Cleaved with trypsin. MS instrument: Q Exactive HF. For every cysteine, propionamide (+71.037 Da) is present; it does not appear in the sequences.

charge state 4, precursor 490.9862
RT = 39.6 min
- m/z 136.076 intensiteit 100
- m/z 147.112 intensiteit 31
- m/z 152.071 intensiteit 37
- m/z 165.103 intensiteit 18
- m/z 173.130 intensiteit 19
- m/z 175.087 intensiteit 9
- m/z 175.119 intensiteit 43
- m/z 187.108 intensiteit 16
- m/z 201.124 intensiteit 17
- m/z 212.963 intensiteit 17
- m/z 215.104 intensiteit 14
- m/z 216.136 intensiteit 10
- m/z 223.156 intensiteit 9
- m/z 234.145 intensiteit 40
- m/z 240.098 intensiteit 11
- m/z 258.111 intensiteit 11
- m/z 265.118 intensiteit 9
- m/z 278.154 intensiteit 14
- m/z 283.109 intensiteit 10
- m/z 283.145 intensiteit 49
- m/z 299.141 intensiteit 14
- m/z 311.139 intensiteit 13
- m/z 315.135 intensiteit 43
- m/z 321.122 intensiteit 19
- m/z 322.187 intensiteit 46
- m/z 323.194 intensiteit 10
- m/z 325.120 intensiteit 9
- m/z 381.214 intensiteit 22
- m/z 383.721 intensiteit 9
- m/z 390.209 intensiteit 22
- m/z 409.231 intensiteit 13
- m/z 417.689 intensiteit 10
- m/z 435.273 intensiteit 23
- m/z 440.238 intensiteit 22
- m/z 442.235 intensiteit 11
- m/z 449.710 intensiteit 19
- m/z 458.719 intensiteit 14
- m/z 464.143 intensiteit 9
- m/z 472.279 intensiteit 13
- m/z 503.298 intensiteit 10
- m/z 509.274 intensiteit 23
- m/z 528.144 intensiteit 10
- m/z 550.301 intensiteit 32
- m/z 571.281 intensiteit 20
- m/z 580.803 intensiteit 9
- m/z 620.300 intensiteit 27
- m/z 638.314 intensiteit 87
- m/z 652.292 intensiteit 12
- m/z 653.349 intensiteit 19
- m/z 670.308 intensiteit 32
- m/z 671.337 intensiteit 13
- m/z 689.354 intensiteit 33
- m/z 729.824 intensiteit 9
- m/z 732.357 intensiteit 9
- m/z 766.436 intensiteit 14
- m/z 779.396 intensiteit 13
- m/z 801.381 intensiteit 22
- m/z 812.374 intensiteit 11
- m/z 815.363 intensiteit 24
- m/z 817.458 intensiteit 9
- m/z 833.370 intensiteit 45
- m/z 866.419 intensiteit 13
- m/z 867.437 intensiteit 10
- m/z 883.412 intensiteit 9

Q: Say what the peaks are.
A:
y1 +R	175.119
y3 +TN	390.209
y4 +I	503.298
y6 +AD	689.354
y7 +K	817.458
y7^2	409.231
y10^2 +DDI	580.803
y11^2 +D	638.314
b4	442.235
b5 +E	571.281
b13^2	729.824
y6-18	671.337

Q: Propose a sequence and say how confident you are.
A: LRDGEDDDDIKADITNR
How sure: 99%
Next best: none in contention